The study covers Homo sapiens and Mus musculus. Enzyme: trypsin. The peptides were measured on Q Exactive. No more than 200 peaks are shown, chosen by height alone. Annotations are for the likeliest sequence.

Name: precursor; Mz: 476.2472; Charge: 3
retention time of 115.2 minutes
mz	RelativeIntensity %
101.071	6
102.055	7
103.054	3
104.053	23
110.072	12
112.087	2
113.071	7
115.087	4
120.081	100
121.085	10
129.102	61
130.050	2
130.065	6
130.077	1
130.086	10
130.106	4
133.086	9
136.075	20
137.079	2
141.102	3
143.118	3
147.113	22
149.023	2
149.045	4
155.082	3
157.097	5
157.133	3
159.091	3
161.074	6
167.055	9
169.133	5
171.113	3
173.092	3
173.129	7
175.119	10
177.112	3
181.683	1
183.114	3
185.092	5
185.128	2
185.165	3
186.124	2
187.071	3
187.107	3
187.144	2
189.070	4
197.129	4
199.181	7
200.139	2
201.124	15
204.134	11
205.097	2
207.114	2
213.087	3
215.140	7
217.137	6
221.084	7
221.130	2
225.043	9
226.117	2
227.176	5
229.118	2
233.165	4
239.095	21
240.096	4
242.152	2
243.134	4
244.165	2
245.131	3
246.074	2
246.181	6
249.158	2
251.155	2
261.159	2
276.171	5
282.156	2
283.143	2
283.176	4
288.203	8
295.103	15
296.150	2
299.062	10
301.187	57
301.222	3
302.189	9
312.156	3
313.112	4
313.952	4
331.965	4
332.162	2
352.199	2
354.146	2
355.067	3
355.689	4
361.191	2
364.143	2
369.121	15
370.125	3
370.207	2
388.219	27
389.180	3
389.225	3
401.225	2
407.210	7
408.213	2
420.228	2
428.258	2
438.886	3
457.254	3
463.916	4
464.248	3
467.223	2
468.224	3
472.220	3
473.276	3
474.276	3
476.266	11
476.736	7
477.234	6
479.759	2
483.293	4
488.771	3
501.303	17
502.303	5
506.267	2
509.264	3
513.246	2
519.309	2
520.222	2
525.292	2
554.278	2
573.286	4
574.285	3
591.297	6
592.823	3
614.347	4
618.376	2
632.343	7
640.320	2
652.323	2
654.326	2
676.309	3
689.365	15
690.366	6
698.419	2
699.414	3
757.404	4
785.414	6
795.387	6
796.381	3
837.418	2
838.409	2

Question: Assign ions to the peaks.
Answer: y1 +K at 147.113, y2 +G at 204.134, y3 +P at 301.187, y4 +S at 388.219, y5 +L at 501.303, y5^2 at 251.155, y6 +M at 632.343, y7 +G at 689.365, b2 +FK at 276.171, b3 +M at 407.210, b5 +PS at 591.297, b5^2 at 296.150, b7 +FG at 795.387, y1-18 at 129.102, y1-17 at 130.086, y2-18 at 186.124, y2-17 at 187.107, y3-18 at 283.176, y4-18 at 370.207, y5-18 at 483.293, y5-18^2 at 242.152, b2-17^2 at 130.077, b5-18 at 573.286, int. PG at 155.082, int. PS-28 at 157.097, int. GM-28 at 161.074, int. LS-28 at 173.129, int. LS-18 at 183.114, int. PS at 185.092, int. GM at 189.070, int. LS at 201.124, int. FG at 205.097, int. ML-28 at 217.137, int. ML at 245.131, int. PSF at 332.162, int. PSFG at 389.180, int. PSFGM at 520.222, imm(M) at 104.053, imm(F) at 120.081, imm(F) iso1 at 121.085, y3 iso1 at 302.189, y4 iso1 at 389.225, b3 iso1 at 408.213, y5 iso1 at 502.303, b5-18 iso1 at 574.285, y7 iso1 at 690.366

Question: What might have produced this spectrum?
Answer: FKMPSFGMLSPGK (99%)